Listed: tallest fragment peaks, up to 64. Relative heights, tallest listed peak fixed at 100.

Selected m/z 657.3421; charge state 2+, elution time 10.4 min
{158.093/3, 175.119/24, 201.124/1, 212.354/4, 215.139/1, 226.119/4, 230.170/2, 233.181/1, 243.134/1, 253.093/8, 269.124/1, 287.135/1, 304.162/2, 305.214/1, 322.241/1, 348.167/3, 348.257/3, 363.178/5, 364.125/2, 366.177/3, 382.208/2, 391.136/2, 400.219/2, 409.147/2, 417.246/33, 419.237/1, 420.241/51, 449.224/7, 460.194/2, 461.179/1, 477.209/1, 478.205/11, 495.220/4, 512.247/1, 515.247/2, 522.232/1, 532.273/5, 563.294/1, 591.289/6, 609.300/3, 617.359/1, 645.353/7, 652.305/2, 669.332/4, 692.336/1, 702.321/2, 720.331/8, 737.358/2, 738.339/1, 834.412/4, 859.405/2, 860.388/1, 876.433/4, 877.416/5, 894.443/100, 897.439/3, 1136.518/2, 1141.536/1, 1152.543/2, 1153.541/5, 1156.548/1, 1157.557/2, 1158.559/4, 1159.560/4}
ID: [+304.2071]-DPQHDLER 99%
Molecular formula: C49[13C]7H89N15[15N]2O19
Share of listed intensity explained: 82%
Bond coverage: 6 of 7
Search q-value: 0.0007
Protein's organism: Rattus norvegicus
Measured neutral mass: 1312.670 Da
Stretches of unproven order: P2-Q3
Peak identities: 175.119 y1+, 304.162 y2+, 417.246 y3+, 532.273 y4+, 669.332 y5+, 894.443 y7+, 420.241 b1+, 645.353 b3+, 897.439 b5+, 449.224 b5++, 158.093 y1-NH3+, 287.135 y2-NH3+, 400.219 y3-NH3+, 515.247 y4-NH3+, 652.305 y5-NH3+, 876.433 y7-H2O+, 877.416 y7-NH3+, 617.359 a3+, 215.139 int(LE-CO), 226.119 int(PQ), 243.134 int(LE), 253.093 int(HD), 363.178 int(PQH), 366.177 int(HDL), 478.205 int(PQHD), 495.220 int(HDLE), 591.289 int(PQHDL), 720.331 int(PQHDLE), 305.214 intact tag

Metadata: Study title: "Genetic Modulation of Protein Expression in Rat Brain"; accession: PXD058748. In terms of species, the sample is from Rattus norvegicus. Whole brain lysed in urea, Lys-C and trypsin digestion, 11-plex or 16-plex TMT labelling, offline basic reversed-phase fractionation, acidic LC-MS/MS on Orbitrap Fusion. Experimental condition: material: whole brain. For digestion, trypsin was used. Fragmentation was carried out by HCD, with Orbitrap Fusion as the instrument.